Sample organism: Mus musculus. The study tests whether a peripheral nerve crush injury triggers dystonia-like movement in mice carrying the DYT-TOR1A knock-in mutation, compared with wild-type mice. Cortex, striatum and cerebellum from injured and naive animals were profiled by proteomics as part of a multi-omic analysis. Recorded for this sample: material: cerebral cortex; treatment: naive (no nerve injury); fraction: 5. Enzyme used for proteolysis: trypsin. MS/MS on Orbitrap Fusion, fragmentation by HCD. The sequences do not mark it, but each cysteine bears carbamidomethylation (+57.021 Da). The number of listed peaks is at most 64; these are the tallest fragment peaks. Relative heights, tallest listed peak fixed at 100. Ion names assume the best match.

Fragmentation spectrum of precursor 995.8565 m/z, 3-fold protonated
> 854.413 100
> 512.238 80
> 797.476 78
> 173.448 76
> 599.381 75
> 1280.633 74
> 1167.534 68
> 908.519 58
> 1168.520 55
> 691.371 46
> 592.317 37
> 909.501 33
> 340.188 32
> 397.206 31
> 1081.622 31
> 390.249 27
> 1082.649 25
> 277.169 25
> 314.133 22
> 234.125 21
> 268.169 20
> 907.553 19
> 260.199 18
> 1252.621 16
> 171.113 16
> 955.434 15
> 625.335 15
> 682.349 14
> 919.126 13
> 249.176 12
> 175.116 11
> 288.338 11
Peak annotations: none made
Rank 1: no reliable match